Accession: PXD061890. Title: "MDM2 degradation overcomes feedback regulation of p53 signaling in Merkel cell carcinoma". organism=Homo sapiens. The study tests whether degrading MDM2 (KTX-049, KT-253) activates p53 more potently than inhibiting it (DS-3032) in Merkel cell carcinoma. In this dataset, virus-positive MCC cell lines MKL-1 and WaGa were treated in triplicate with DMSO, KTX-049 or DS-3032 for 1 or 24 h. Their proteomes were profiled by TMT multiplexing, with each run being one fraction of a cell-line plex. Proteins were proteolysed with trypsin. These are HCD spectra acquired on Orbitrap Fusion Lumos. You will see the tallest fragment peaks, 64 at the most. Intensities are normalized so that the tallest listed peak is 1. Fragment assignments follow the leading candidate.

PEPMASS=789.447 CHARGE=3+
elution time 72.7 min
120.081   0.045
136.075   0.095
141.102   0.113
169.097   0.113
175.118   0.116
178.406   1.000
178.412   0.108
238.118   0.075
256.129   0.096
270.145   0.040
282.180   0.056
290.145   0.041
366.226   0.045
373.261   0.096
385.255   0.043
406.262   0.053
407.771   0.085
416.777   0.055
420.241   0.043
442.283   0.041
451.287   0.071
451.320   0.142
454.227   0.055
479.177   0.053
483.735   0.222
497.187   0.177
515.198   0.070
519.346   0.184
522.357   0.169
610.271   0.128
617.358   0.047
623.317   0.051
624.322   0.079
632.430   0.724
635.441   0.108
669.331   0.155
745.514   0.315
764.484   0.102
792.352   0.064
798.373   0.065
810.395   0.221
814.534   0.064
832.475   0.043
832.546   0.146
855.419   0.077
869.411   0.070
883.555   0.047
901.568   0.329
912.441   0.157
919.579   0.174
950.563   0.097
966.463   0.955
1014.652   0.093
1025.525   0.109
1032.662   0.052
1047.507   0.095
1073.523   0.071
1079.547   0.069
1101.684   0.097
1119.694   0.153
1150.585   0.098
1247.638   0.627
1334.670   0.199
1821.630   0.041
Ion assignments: 966.46 = y8; 632.43 = b3; 1247.64 = y11; 901.57 = b6-H2O; 745.51 = b4; 483.74 = y8²⁺; 1334.67 = y12; 519.35 = b2; 919.58 = b6; 669.33 = y5; 1119.69 = b8; 832.55 = b5; 175.12 = y1; 169.10 = internal PA; 141.10 = internal PA-CO; 1150.59 = y10; 1101.68 = b8-H2O; 256.13 = internal SPA; 1014.65 = b7-H2O; 624.32 = y11²⁺; 238.12 = internal SPA-H2O; 869.41 = y7; 1079.55 = y9; 798.37 = y6; 814.53 = b5-H2O; 282.18 = internal PAL; 406.26 = b1; 1032.66 = b7; 290.15 = y2
Possible sequences:
1) [TMTpro]-TLLISSLSPALPAEHLEDR (confidence 99%)
Formula: C99[13C]7H177N25[15N]2O33 | Calculated monoisotopic mass: 2365.3178 Da | Share of listed intensity explained: 59% | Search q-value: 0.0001 | Organism: Homo sapiens | Precursor neutral mass: 2365.319 Da | Stretches of unproven order: H15-E17